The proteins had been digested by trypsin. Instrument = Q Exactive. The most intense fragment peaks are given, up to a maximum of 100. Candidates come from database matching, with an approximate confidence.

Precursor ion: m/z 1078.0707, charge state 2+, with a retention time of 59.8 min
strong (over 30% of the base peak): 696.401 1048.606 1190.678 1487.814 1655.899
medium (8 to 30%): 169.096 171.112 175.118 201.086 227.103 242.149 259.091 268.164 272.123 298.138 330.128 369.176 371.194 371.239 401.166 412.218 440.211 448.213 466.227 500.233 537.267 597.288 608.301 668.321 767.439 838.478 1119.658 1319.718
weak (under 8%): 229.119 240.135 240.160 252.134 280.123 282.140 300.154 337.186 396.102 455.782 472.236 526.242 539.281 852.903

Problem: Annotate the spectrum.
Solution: [(175.118, "y1 +R"), (371.239, "y3 +PV"), (696.401, "y6 +PVE"), (767.439, "y7 +A"), (838.478, "y8 +A"), (1048.606, "y10 +PL"), (1119.658, "y11 +A"), (1190.678, "y12 +A"), (1319.718, "y13 +E"), (1487.814, "y15 +PA"), (1655.899, "y17 +PA"), (171.112, "b2 +VA"), (242.149, "b3 +A"), (371.194, "b4 +E"), (500.233, "b5 +E"), (597.288, "b6 +P"), (668.321, "b7 +A"), (472.236, "a5"), (169.096, "int. PA"), (201.086, "int. AE"), (227.103, "int. EP"), (229.119, "int. VE"), (240.135, "int. APA"), (259.091, "int. EE"), (268.164, "int. APV"), (272.123, "int. AAE"), (298.138, "int. EPA"), (330.128, "int. AEE"), (337.186, "int. PAPA"), (369.176, "int. APAE"), (401.166, "int. AAEE"), (440.211, "int. PAEAA"), (466.227, "int. PAPAE"), (537.267, "int. PAPAEA")]

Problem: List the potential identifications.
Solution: VAAEEPAPAEAAPLAAPVEPVR
Estimated confidence: very strong

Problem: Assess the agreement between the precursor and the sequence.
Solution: Against the calculated m/z of 1078.0733, the error is -2.4 ppm.